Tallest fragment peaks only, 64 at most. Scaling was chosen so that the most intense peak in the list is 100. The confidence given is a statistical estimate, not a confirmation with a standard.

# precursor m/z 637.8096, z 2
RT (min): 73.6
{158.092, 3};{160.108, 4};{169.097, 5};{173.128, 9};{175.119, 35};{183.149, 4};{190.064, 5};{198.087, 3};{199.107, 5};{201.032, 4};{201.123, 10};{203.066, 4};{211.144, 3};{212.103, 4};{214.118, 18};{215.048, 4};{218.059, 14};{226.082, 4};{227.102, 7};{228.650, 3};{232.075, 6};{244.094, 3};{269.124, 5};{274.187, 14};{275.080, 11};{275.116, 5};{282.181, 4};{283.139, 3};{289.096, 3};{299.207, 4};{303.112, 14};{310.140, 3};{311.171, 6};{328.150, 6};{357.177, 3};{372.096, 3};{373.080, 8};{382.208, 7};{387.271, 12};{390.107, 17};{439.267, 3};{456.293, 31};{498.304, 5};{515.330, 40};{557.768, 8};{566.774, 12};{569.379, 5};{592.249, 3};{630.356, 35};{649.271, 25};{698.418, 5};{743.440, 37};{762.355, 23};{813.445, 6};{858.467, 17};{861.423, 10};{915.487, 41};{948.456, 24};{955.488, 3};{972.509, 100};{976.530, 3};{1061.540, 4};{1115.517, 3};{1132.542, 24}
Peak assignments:
158.09 y(1)-NH3
175.12 y(1)
190.06 internal-C(cam)G-CO
218.06 internal-C(cam)G
232.08 internal-AC(cam)
244.09 internal-DQ
274.19 y(2)
275.08 internal-C(cam)GG
275.12 a(3)
289.10 internal-AC(cam)G
303.11 b(3)
357.18 internal-LDQ
387.27 y(3)
390.11 internal-C(cam)GGD
498.30 y(4)-NH3
515.33 y(4)
557.77 y(10)-H2O^2+
566.77 y(10)^2+
630.36 y(5)
743.44 y(6)
858.47 y(7)
915.49 y(8)
955.49 y(9)-NH3
972.51 y(9)
1115.52 y(10)-NH3
1132.54 y(10)
Sequences that fit: {"AAC(cam)GGDLDQLVR": "99%"}
PTMs: carbamidomethylation on C3; Formula: C51H87N17O19S; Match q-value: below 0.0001; Source protein: Endoribonuclease L-PSP family protein (SPO3730, Q5LM34); Order not shown by the fragments: none
Probable second peptide in the scan: AAALSVLGC(cam)GAER (2+, m/z 637.83): b(3) 214.12, y(5) 592.25, y(6) 649.27, y(7) 762.36, y(8) 861.42, y(9) 948.46, y(10) 1061.54

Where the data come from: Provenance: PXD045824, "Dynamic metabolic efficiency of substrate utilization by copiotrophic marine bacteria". The study's record names Alteromonas macleodii and Ruegeria pomeroyi DSS-3. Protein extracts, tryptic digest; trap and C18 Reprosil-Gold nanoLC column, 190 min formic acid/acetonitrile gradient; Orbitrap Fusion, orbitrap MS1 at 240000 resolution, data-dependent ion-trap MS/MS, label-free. Sample conditions: strain: DSS-3; material: cells; medium: acetate. Cleaved with trypsin. The measurements were made on Orbitrap Fusion.